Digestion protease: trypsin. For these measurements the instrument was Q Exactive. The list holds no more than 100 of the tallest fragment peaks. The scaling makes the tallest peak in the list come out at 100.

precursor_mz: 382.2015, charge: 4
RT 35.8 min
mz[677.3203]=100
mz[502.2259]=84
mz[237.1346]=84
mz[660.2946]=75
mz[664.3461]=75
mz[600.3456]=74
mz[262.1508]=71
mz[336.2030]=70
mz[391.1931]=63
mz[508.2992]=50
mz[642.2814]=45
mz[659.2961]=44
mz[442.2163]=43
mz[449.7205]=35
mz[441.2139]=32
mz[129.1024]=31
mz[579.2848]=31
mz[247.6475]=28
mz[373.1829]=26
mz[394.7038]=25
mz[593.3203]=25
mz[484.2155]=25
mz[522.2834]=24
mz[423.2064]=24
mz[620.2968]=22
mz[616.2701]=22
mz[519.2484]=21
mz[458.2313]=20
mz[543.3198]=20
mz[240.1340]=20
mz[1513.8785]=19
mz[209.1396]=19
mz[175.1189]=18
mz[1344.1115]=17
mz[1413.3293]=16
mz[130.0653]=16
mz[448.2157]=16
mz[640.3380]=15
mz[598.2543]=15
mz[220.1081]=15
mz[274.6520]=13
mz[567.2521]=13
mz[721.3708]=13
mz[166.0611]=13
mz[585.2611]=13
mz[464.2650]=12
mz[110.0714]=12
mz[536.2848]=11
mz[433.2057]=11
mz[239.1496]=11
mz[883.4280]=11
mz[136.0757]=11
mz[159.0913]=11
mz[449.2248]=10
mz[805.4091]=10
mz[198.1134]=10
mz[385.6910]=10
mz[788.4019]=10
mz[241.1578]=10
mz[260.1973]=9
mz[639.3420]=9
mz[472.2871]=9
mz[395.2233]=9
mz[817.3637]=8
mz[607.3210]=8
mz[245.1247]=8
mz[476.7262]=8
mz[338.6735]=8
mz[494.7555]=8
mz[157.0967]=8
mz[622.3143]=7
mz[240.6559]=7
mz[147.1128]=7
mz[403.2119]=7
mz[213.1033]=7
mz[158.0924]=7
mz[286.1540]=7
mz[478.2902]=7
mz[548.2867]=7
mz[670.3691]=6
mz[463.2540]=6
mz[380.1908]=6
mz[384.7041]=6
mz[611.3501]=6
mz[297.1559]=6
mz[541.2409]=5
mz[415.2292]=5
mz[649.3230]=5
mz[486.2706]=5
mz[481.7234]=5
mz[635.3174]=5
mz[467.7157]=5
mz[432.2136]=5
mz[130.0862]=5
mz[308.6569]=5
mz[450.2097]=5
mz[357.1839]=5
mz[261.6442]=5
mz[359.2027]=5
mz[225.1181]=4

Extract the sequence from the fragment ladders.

Since the precursor at m/z 382.2015 has charge 4+, its neutral mass is 1524.777 Da.

Starting from water plus a proton (19.018), the y series reads from the C-terminus:
y1 175.1189: +156.1011 = R
y2 262.1508: +87.0319 = S
y3 391.1931: +129.0423 = E
y4 519.2484: +128.0553 = Q
y5 620.2968: +101.0484 = T
y6 677.3203: +57.0235 = G
y7 805.4091: +128.0888 = K
MH+ - last y ion: 720.38 = a gap of unknown composition

b ladder, read from the N-terminal end, beginning with a proton (1.007):
b2 237.1346: +236.1273 = a gap that may be H + V (this step gives no order)
b3 336.2030: +99.0684 = V
b4 522.2834: +186.0804 = W
b5 593.3203: +71.0369 = A
b6 721.3708: +128.0505 = Q

Reading, N- to C-terminus: [236.1273 Da]VWAQKGTQESR (unresolved stretches are given as masses).

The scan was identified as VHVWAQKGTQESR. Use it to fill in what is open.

236.1273 Da is VH, whose residues add up to 236.127.
The peptide's calculated mass is 1524.780 Da.

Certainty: 99%
Interpreted peaks: 110.0714 [imm(H)]; 158.0924 [y1-NH3]; 159.0913 [imm(W)]; 175.1189 [y1]; 209.1396 [a2]; 237.1346 [b2]; 245.1247 [y2-NH3]; 261.6442 [b4^2]; 262.1508 [y2]; 286.1540 [internal-VW]; 336.2030 [b3]; 373.1829 [y3-H2O]; 391.1931 [y3]; 403.2119 [y7^2]; 415.2292 [internal-QKGT]; 458.2313 [y8-H2O^2]; 502.2259 [y4-NH3]; 519.2484 [y4]; 522.2834 [b4]; 593.3203 [b5]; 620.2968 [y5]; 660.2946 [y6-NH3]; 677.3203 [y6]; 721.3708 [b6]; 805.4091 [y7]